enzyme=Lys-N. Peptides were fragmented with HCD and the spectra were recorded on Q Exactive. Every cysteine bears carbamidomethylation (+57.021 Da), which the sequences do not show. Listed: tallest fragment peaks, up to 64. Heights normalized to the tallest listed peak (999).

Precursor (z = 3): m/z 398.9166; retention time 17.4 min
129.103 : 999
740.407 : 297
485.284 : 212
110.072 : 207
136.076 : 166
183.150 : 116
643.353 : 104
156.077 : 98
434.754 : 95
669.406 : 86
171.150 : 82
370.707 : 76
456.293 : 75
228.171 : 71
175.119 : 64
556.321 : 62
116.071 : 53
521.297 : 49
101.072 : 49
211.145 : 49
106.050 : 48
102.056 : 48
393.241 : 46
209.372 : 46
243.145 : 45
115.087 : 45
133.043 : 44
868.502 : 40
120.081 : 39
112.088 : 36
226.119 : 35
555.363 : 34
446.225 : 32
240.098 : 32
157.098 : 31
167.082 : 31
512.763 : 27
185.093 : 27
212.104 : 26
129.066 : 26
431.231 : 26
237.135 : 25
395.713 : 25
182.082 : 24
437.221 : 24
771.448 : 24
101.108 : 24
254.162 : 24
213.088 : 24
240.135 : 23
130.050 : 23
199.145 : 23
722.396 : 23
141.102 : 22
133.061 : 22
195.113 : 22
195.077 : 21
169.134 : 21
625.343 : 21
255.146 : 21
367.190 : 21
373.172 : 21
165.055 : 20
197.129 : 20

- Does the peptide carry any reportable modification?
  No modifications to list.

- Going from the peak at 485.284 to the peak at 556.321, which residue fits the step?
  The two peaks differ by 71.037; this matches alanine (A), residue mass 71.037.

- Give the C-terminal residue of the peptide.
  It is glycine (G).

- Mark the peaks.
  133.061	y2 +GG
485.284	y5 +PRV
243.145	y5++
556.321	y6 +A
643.353	y7 +S
740.407	y8 +P
370.707	y8++
868.502	y9 +K
434.754	y9++
228.171	b2 +KV
625.343	y7-H2O
722.396	y8-H2O
211.145	b2-NH3
101.108	a1
393.241	p-NH3+++
112.088	immonium R-NH3

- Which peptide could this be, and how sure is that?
  KVVKPSAPRVGG - near certain

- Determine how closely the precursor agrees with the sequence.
  Against the calculated m/z of 398.9154, the error is +2.9 ppm.

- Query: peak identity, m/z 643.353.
  Peak m/z 643.353 -> y7: the last 7 residues (SAPRVGG), charge 1+.

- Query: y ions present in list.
  y2, y5, y6, y7, y8 and y9.

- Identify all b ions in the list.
  b2.